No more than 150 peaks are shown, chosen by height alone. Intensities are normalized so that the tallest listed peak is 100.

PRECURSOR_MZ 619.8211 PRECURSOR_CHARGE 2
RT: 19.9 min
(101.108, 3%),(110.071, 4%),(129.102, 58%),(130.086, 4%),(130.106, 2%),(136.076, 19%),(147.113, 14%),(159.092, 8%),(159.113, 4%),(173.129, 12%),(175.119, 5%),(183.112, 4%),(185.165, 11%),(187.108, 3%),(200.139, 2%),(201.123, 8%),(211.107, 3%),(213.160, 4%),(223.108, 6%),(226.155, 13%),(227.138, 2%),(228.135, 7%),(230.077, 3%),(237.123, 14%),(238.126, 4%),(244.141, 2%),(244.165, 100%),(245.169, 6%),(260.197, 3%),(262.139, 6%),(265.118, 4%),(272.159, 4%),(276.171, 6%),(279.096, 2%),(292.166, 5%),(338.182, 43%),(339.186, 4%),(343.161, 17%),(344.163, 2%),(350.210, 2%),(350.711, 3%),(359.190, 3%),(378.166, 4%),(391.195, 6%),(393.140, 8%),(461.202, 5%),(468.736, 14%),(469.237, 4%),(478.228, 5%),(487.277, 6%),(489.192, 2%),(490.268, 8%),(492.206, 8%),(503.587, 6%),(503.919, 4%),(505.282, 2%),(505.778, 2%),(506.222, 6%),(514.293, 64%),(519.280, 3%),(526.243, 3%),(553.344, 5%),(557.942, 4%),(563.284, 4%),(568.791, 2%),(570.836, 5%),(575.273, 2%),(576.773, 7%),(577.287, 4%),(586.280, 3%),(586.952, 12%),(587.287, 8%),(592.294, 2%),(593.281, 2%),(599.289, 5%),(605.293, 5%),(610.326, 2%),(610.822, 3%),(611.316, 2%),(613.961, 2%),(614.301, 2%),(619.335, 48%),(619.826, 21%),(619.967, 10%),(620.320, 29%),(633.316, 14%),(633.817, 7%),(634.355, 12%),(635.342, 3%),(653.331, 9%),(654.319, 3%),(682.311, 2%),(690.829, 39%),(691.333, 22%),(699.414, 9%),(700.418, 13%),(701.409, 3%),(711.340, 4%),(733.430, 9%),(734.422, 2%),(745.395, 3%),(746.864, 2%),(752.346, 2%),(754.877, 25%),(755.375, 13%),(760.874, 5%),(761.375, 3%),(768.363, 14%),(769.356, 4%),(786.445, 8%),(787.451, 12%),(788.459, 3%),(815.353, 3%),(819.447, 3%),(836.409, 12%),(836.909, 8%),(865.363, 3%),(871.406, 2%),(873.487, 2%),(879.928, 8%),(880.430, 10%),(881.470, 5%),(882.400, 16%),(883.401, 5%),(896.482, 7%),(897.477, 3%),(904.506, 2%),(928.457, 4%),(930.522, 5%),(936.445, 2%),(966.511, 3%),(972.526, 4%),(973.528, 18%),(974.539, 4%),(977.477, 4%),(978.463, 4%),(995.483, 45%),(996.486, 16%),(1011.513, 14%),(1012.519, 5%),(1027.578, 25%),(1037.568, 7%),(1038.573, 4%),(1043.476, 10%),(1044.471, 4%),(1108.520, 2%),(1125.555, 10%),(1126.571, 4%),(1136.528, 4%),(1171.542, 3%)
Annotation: 101.108 imm. K | 129.102 y1-18 | 130.086 y1-17 | 130.106 y1-18 isotope | 136.076 imm. Y | 147.113 y1 | 200.139 a2 | 211.107 b2-17 | 226.155 y2-18 | 227.138 y2-17 | 228.135 b2 | 244.165 y2 | 245.169 y2 isotope | 343.161 b3 | 344.163 b3 isotope | 359.190 y3 | 378.166 internal DYV | 391.195 internal FKD | 393.140 internal NDY | 478.228 a4 | 489.192 b4-17 | 490.268 internal VFKD | 492.206 internal NDYV | 506.222 b4 | 563.284 y9^2+ | 587.287 b5-18 | 605.293 b5 | 610.822 parent-18^2+ | 619.826 parent^2+ | 634.355 y5 | 733.430 y6 | 896.482 y7 | 977.477 b8-18 | 978.463 b8-17 | 995.483 b8 | 996.486 b8 isotope | 1011.513 y8 | 1012.519 y8 isotope | 1108.520 y9-17 | 1125.555 y9
Best candidate: INDYVFKDPK, probability 90%
Elemental formula: C58H87N13O17; Share of listed intensity explained: 36%; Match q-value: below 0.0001

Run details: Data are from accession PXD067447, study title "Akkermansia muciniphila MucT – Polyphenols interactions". organism=Akkermansia muciniphila ATCC BAA-835. Sample conditions: strain: MucT (ATCC BAA-835); material: cells; medium: basal medium; treatment: vehicle control; time: 21 h. Cleavage enzyme: trypsin. The mass spectrometer used was Orbitrap Exploris 480, with HCD as the fragmentation method.